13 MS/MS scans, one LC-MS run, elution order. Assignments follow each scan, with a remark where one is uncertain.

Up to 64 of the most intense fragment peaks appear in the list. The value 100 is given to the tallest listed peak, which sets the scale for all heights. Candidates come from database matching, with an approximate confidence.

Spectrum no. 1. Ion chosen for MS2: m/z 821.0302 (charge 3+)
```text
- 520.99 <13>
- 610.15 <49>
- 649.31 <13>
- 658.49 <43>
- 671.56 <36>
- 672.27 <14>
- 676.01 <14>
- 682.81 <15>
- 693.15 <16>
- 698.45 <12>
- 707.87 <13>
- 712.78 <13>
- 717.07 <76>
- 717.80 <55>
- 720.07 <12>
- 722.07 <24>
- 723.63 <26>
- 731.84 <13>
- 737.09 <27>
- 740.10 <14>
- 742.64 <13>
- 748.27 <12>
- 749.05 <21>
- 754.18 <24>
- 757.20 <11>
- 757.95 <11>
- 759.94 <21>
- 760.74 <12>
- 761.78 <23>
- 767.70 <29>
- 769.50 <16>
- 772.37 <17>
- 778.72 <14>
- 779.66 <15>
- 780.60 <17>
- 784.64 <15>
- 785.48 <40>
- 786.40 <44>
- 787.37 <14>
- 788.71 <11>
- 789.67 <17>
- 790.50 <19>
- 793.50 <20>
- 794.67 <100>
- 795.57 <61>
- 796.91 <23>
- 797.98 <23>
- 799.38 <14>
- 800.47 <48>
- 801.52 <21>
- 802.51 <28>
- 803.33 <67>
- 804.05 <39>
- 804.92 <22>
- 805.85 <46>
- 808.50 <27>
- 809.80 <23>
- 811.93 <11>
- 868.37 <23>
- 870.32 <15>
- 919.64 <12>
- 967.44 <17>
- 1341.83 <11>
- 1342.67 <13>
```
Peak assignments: b12-H2O^2+ at 658.49; b14^2+ at 796.91; y13^2+ at 809.80; y7 at 868.37; y8 at 967.44
Top candidate: EAVDSALRVNN[Deamidated]YC[Carbamidomethyl]VDC[Carbamidomethyl]EETSK via the M+1 peak
How sure: 20%
Lower-ranked matches: EAVDSALRVN[Deamidated]NYC[Carbamidomethyl]VDC[Carbamidomethyl]EETSK via the M+1 peak (confidence 15%); another sequence or form (confidence 65%)

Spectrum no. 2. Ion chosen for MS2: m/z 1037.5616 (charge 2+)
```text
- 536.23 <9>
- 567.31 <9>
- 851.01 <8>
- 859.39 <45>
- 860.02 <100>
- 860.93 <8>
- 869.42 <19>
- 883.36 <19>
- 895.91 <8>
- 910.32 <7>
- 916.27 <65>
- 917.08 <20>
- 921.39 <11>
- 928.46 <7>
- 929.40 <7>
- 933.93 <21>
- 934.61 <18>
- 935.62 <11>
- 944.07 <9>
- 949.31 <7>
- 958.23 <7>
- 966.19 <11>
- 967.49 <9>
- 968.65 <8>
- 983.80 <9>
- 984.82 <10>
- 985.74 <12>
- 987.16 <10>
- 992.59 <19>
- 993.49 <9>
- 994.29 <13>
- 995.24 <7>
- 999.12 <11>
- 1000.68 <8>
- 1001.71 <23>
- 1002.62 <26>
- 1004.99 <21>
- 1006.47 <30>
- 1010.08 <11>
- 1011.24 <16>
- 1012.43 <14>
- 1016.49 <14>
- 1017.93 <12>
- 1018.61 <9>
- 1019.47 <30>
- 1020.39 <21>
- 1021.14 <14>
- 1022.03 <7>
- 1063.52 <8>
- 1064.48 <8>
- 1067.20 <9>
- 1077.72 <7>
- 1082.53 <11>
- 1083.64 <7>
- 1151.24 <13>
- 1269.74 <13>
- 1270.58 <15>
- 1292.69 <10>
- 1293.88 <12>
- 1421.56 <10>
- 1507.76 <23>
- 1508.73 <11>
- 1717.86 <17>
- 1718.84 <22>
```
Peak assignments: y4 at 536.23; b5 at 567.31; y16^2+ at 859.39; b8 at 883.36; y17^2+ at 916.27; y8 at 921.39; y9 at 992.59; y10 at 1063.52; b10-H2O at 1064.48; b10 at 1082.53; b10 iso1 at 1083.64; y12 at 1292.69; y14 at 1507.76; y14 iso1 at 1508.73; y16 at 1717.86; y16 iso1 at 1718.84
Top candidate: [Carbamidomethyl]-SVLPISQTQAAQEGALLYK
How sure: 70%
Lower-ranked matches: another sequence or form (confidence 30%)

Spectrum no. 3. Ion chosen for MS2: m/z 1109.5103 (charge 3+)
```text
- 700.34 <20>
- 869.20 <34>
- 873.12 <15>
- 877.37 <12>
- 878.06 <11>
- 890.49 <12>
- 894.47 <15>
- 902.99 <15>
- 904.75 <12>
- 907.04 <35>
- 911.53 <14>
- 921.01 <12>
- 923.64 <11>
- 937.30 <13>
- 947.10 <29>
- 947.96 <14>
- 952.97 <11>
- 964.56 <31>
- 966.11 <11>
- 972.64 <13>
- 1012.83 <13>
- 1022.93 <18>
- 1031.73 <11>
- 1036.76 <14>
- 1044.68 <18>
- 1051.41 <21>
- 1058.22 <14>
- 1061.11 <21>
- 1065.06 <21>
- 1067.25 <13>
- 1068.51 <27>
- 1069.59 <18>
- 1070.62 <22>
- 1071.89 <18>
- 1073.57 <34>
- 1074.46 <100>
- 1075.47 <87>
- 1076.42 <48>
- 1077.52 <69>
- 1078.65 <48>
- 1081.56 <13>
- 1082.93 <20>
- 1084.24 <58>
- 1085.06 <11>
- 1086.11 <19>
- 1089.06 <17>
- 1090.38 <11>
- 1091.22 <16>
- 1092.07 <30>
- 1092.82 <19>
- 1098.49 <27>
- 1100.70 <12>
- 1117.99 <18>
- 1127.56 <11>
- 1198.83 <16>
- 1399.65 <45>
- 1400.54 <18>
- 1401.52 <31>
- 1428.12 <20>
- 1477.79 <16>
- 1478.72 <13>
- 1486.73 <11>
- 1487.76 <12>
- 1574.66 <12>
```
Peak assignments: y13^2+ at 700.34; b16^2+ at 877.37; b17^2+ at 921.01; y18^2+ at 952.97; b18^2+ at 964.56; b19^2+ at 1012.83; b20^2+ at 1070.62; y10 at 1074.46; b10-H3PO4 at 1081.56; y13 at 1399.65; y13 iso1 at 1400.54; b28^2+ at 1477.79; y14 at 1486.73; y14 iso1 at 1487.76
Top candidate: LSQKS[Phospho]PSLEEGADAFISSPDIPGTSEETPEK
How sure: 55%
Lower-ranked matches: LS[Phospho]QKSPSLEEGADAFISSPDIPGTSEETPEK (confidence 15%); LSQKSPS[Phospho]LEEGADAFISSPDIPGTSEETPEK (confidence 15%); another sequence or form (confidence 15%)
Same sequence; the site is what is uncertain.

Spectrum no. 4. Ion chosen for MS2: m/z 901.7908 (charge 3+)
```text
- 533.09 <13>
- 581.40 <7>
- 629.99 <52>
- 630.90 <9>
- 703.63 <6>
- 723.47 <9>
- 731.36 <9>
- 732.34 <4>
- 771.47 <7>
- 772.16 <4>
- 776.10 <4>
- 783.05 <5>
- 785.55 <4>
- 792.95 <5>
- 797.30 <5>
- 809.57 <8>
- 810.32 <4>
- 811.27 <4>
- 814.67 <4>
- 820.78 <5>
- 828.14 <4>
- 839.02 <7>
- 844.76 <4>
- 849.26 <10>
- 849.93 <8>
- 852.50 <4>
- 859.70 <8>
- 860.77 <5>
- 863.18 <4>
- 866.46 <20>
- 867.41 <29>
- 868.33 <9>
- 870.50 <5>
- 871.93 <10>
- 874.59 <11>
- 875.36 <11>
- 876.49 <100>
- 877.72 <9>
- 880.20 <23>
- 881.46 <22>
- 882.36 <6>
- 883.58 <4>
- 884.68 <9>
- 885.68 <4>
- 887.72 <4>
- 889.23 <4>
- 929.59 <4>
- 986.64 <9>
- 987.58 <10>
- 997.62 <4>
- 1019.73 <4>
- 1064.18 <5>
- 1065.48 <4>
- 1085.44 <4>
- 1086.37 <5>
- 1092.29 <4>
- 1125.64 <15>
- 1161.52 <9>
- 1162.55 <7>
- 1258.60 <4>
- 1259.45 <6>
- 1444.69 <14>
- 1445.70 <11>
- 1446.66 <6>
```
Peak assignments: y9^2+ at 533.09; y10^2+ at 581.40; y11^2+ at 629.99; y12^2+ at 703.63; b6 at 731.36; b6 iso1 at 732.34; b13^2+ at 771.47; y14^2+ at 809.57; y7-H2O at 852.50; b15-H2O^2+ at 859.70; y7 at 870.50; y17^2+ at 986.64; b9 at 1085.44; y10 at 1161.52; y10 iso1 at 1162.55; y11 at 1258.60; b12 at 1444.69; b12 iso1 at 1445.70
Top candidate: VREAFQPQEPDFPPPPPDLEQLR via the M+1 peak
How sure: 85%
Lower-ranked matches: another sequence or form (confidence 15%)
Mods: none
Chemical formula: C123H184N32O37
Bond coverage: 7 of 22

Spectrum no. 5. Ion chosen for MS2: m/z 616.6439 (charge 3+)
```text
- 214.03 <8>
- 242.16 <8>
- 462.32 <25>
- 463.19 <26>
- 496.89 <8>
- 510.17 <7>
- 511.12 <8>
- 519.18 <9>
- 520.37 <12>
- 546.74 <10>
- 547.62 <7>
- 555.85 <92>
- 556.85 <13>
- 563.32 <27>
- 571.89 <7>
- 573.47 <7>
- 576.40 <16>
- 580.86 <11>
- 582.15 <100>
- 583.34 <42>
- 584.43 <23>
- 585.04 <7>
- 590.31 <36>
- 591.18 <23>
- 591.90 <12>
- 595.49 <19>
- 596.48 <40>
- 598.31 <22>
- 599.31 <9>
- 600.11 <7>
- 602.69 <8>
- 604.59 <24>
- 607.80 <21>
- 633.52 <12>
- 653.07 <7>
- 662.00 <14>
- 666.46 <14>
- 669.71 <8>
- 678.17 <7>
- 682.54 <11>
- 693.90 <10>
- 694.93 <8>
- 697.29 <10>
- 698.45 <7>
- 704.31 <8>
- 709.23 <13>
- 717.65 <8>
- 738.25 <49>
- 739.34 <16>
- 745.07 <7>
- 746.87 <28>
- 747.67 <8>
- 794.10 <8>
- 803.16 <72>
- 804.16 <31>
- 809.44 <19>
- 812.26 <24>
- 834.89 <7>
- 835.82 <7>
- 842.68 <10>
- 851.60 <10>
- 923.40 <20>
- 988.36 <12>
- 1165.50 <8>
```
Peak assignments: y2-H2O at 242.16; y4 or y8^2+ at 462.32; b8^2+ at 463.19; y9^2+ at 519.18; b9^2+ at 520.37; b10-H2O^2+ at 546.74; b10^2+ at 555.85; y10^2+ at 576.40; b5 at 598.31; b5 iso1 at 599.31; y12^2+ at 682.54; b12^2+ at 693.90; b6 at 697.29; y6 at 738.25; y6 iso1 at 739.34; y13-H2O^2+ at 746.87; y7 at 809.44; b7 at 812.26; b15^2+ at 851.60; y8 at 923.40
Top candidate: HEAFLVDLNAFEN[Deamidated]SIK
How sure: 95%
Lower-ranked matches: none
Mods: deamidation on N13
Chemical formula: C84H126N20O27
Bond coverage: 9 of 15
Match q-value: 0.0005

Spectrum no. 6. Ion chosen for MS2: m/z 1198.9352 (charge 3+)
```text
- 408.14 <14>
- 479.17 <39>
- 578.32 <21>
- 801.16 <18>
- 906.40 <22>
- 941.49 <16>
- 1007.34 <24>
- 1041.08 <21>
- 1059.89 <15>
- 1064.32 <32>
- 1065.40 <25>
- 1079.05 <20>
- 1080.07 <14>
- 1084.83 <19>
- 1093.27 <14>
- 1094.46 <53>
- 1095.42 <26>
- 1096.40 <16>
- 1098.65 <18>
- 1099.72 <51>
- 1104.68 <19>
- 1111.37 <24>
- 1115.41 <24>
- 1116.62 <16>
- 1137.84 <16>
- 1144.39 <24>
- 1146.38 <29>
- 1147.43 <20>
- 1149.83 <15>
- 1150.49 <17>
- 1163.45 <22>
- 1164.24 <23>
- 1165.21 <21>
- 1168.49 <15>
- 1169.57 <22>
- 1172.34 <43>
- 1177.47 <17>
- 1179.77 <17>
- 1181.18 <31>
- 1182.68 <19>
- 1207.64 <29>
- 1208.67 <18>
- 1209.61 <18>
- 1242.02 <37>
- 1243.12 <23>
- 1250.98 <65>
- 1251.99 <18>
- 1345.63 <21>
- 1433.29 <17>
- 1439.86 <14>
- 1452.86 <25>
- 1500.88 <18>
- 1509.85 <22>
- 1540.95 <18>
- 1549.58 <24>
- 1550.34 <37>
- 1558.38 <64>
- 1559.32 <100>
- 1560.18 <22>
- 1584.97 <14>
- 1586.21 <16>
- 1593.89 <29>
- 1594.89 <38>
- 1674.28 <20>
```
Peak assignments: y3 at 408.14; y4 at 479.17; y5 at 578.32; b15^2+ or y7-H2O at 801.16; y8 at 906.40; y9 at 1007.34; b21^2+ at 1079.05; y10 at 1094.46; y10 iso1 at 1095.42; y21^2+ at 1111.37; b11 at 1144.39; y11 at 1207.64; y11 iso1 at 1208.67; b24-H2O^2+ or b24-NH3^2+ at 1242.02; b24^2+ at 1250.98; b30^2+ at 1558.38; b31-H2O^2+ at 1584.97; b31^2+ at 1593.89; b32^2+ at 1674.28
Top candidate: SVAQRTEDSGLQTQVIAAATQC[Carbamidomethyl]ALSTSQLVAC[Carbamidomethyl]TK via the M+1 peak
How sure: 70%
Lower-ranked matches: SVAQRTEDSGLQTQVIAAATQ[Deamidated]C[Carbamidomethyl]ALSTSQLVAC[Carbamidomethyl]TK (confidence 10%); another sequence or form (confidence 20%)
The 1 Da shift has two readings: isotope or deamidation.

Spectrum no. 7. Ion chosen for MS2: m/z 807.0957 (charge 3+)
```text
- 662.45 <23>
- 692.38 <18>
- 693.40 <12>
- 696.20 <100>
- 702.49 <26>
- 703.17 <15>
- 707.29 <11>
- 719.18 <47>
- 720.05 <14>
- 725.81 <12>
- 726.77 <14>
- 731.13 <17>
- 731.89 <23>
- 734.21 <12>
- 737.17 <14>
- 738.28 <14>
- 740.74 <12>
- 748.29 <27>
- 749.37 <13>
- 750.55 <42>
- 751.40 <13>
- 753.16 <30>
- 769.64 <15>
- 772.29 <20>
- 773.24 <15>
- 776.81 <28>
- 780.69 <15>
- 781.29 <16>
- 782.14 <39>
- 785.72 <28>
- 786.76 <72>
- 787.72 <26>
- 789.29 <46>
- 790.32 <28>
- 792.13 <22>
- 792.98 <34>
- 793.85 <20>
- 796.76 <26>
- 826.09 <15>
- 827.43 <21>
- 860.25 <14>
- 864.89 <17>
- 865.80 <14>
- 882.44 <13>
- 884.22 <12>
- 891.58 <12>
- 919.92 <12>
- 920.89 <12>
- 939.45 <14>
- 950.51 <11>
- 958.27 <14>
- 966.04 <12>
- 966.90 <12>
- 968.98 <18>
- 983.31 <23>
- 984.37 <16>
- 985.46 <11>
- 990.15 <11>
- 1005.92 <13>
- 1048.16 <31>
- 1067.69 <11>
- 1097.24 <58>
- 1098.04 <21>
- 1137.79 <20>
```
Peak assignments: nothing assigned
Top candidate: unassigned

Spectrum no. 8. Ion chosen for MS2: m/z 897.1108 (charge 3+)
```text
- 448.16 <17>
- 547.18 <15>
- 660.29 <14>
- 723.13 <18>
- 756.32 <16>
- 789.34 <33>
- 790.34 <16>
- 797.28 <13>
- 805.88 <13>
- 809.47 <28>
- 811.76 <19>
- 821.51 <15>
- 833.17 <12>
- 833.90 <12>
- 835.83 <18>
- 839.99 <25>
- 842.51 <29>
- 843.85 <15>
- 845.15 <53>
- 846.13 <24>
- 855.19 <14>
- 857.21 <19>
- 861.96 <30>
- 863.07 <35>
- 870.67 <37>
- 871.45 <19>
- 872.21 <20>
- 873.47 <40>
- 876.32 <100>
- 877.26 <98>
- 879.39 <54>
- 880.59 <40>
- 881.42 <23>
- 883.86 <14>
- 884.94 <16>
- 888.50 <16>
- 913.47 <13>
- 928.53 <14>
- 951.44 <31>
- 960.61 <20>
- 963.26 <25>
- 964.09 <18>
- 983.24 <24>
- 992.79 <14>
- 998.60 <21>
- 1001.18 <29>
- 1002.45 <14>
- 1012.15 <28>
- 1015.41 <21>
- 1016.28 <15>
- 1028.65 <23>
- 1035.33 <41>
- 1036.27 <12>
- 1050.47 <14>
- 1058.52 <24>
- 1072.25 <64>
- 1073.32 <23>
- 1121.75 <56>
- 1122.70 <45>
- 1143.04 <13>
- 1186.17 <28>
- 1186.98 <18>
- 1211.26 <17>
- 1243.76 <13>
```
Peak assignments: y5 at 547.18; y6 at 660.29; y7 at 789.34; y7 iso1 at 790.34; b15^2+ at 809.47; b16-H2O^2+ at 835.83; b16^2+ at 845.15; b18^2+ at 951.44; y9-H2O at 983.24; y9 at 1001.18; b19^2+ at 1015.41; y10 or y20^2+ at 1072.25; b21^2+ at 1121.75; b22^2+ or b11-NH3 at 1186.17
Top candidate: N[Deamidated]GFEPASLKEEVGEEAIVELVEN[Deamidated]GK
How sure: 40%
Lower-ranked matches: another sequence or form (confidence 60%)

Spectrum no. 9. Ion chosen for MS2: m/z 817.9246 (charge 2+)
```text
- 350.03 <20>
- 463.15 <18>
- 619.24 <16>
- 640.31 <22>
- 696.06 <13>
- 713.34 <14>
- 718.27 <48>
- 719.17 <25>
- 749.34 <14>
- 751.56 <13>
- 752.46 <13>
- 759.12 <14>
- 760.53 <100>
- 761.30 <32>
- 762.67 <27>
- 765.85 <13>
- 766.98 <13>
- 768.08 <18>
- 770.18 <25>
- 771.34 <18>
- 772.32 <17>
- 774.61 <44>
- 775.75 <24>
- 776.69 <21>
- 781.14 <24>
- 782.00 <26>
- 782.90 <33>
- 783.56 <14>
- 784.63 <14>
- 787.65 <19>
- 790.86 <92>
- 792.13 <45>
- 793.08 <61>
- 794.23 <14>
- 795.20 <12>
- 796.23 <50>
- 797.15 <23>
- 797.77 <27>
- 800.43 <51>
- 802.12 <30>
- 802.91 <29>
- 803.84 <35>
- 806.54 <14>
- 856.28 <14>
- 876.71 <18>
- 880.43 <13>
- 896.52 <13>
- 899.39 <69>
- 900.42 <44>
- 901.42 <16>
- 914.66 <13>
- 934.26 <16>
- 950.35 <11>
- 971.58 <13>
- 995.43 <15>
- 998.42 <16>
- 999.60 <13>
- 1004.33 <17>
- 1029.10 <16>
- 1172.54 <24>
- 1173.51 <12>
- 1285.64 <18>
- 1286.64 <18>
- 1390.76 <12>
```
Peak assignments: b2 at 350.03; b3 at 463.15; b5-H2O at 619.24; b6-H2O at 718.27; b6-H2O iso1 at 719.17; y6 at 802.12; y7 at 899.39; y7 iso1 at 900.42; b8 at 934.26; y8 at 998.42; y10 at 1172.54; y10 iso1 at 1173.51; y11 at 1285.64; y11 iso1 at 1286.64
Top candidate: [Carbamidomethyl]-YEISSVPTFLFFK
How sure: 35%
Lower-ranked matches: another sequence or form (confidence 65%)

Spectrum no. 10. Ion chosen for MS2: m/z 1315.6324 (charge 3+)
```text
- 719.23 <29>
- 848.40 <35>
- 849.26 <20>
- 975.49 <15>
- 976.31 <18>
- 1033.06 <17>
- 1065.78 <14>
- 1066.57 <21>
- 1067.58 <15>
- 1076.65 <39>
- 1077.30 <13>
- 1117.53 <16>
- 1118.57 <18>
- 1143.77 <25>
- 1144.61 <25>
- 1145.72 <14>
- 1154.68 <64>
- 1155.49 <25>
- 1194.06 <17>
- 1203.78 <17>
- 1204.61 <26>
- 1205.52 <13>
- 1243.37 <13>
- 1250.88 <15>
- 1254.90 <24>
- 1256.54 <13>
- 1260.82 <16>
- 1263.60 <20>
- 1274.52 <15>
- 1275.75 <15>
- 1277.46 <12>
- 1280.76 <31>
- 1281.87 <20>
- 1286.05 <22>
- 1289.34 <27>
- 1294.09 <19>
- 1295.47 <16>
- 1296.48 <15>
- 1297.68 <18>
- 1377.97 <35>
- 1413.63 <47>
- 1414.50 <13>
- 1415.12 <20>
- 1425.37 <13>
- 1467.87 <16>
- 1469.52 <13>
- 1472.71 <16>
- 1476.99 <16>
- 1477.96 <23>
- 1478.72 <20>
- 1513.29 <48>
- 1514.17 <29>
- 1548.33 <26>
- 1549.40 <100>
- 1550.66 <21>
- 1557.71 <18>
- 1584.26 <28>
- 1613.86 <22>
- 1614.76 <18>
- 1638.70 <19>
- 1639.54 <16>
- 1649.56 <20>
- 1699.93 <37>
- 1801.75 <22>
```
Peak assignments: y6 at 719.23; y7 at 848.40; y7 iso1 at 849.26; y19^2+ at 1033.06; y20^2+ at 1076.65; y10 at 1117.53; y22^2+ at 1154.68; y24^2+ at 1260.82; y26^2+ at 1377.97; y27^2+ at 1413.63; b28^2+ at 1415.12; y30^2+ at 1548.33; b31^2+ at 1549.40; y31^2+ at 1584.26; b32^2+ at 1613.86; y16-NH3 at 1699.93
Top candidate: ALC[Carbamidomethyl]GFTEAAAQAAYLVGVSDPNSQAGQQGLVEPTQFAR with a sodium ion in place of a proton (+21.982 Da); the site is not settled
How sure: 40%
Lower-ranked matches: another sequence or form (confidence 60%)

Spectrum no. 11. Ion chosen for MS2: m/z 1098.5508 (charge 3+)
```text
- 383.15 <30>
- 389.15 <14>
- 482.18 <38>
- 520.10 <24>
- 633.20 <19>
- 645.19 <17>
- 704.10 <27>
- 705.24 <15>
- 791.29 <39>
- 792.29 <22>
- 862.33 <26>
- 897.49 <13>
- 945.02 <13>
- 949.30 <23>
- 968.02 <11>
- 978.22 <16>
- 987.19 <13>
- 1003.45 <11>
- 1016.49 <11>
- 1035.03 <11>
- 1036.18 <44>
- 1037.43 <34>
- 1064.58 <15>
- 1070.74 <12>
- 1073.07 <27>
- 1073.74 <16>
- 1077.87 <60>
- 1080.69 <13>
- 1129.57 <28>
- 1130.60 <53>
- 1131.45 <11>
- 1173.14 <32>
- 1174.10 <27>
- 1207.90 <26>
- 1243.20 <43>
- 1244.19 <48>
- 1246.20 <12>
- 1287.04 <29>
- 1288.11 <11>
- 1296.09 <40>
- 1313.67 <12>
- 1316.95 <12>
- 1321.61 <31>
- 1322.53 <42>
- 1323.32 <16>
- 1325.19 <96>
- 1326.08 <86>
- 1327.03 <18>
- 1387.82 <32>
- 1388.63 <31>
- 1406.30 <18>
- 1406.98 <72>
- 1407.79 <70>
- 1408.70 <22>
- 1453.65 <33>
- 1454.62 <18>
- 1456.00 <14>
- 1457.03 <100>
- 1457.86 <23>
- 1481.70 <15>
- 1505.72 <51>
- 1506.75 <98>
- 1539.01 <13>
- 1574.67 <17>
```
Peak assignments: b3 at 383.15; y4 at 389.15; b4 at 482.18; y5 at 520.10; y6 at 633.20; b5 at 645.19; y7 at 704.10; y7 iso1 at 705.24; y8 at 791.29; y8 iso1 at 792.29; y9 at 862.33; y10 at 949.30; b15^2+ at 987.19; y11 at 1036.18; b17^2+ at 1073.07; b18^2+ or a9 at 1129.57; b19^2+ at 1173.14; b21-H2O^2+ at 1243.20; b22^2+ at 1296.09; b10 at 1313.67; y14 at 1321.61; y24^2+ at 1325.19; b24^2+ at 1387.82; y25^2+ at 1406.98; b25^2+ at 1453.65; y26^2+ at 1456.00; b26^2+ at 1481.70; y27^2+ at 1505.72; b27^2+ at 1539.01; b28^2+ at 1574.67
Top candidate: [Carbamidomethyl]-LLVVYPWTQRYFDSFGDLSSASAIMGNAK
How sure: 60%
Lower-ranked matches: another sequence or form (confidence 40%)

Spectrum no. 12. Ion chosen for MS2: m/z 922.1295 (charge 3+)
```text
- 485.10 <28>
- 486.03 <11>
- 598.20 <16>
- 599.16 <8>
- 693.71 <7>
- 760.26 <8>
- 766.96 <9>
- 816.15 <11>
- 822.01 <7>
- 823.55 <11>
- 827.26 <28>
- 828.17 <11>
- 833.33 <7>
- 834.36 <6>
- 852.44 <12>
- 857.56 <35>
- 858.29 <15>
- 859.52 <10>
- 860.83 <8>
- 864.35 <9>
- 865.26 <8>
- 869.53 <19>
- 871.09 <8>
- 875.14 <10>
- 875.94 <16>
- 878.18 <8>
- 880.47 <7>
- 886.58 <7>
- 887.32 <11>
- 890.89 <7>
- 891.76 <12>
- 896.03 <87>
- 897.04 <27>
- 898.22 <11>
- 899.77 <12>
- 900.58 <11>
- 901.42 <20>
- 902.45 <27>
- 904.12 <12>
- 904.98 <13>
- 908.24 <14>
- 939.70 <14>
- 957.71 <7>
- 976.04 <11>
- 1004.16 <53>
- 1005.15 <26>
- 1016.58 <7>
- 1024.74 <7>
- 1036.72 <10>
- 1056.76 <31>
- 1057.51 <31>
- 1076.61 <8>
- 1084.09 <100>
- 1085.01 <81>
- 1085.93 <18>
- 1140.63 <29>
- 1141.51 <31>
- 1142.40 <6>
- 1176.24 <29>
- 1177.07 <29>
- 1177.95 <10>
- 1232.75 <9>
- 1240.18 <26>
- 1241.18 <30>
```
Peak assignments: b4 at 485.10; b4 iso1 at 486.03; b5 at 598.20; b5 iso1 at 599.16; b13^2+ at 766.96; y22^3+ at 827.26; y15^2+ at 875.94; y18^2+ at 1004.16; b18-H2O^2+ at 1016.58; y19^2+ at 1084.09; y20^2+ at 1140.63; y21^2+ at 1176.24; y11 at 1232.75; y22^2+ at 1240.18
Top candidate: [Carbamidomethyl]-DLQAIC[Carbamidomethyl]GLSC[Carbamidomethyl]DELSSMVLELKGLR
How sure: 30%
Lower-ranked matches: D[Carbamidomethyl]LQAIC[Carbamidomethyl]GLSC[Carbamidomethyl]DELSSMVLELKGLR (confidence 5%); another sequence or form (confidence 65%)
Same sequence; the site is what is uncertain.

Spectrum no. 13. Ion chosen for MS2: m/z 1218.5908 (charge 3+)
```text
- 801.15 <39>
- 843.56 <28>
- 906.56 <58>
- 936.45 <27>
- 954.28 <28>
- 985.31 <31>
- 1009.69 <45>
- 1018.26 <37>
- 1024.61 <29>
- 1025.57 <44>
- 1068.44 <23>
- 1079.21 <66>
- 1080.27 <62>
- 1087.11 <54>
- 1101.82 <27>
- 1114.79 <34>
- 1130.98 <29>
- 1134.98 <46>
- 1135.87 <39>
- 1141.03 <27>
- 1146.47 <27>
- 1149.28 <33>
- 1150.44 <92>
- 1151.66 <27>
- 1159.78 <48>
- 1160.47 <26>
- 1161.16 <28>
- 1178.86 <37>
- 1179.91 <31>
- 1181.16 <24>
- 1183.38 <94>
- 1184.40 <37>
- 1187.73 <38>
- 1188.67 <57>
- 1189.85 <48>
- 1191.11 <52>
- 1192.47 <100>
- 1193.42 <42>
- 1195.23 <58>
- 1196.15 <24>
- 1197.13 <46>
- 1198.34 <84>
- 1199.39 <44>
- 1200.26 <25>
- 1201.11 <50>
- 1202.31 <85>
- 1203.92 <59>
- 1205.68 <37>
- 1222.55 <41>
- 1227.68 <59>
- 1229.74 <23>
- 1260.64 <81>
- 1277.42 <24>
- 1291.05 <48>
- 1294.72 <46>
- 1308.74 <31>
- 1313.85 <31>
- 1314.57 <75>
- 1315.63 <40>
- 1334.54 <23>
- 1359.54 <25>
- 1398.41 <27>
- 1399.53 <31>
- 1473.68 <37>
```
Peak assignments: nothing assigned
Top candidate: unknown

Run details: The proteins were cleaved with trypsin. Fragmented using CID. Expect fragment mass errors of up to 0.5 m/z.